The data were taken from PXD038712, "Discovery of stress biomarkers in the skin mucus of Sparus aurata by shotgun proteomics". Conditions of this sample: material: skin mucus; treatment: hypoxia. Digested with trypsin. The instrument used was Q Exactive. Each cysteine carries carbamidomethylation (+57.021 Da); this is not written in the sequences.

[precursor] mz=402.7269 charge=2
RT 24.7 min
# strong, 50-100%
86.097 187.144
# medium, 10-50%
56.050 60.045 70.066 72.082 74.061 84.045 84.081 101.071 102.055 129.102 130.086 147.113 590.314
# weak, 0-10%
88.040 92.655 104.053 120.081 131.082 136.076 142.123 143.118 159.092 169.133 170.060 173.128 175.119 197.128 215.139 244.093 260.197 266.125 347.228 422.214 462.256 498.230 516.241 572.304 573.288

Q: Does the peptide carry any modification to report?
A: No reportable modification.

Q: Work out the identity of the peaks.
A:
y1 147.11
y2 260.20
y3 347.23
y4 462.26
y5 590.31
b2 215.14
y1-H2O 129.10
y1-NH3 130.09
y5-H2O 572.30
y5-NH3 573.29
b2-H2O 197.13
a1 74.06
a2 187.14
int. QD 244.09
immonium S 60.05
immonium Q-NH3 84.05
immonium K-NH3 84.08
immonium L/I 86.10
immonium D 88.04
immonium Q 101.07

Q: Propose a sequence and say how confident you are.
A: {"TIQDSLK": "very high, 98%"}

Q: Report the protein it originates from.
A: Desmoplakin b (LOC115591463, A0A671W225), residues 4550 to 4556 (other genes whose proteins hold it: 1).

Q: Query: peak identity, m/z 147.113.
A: m/z: 147.113 | Ion: y1 | Description: the last residue (K), charge 1+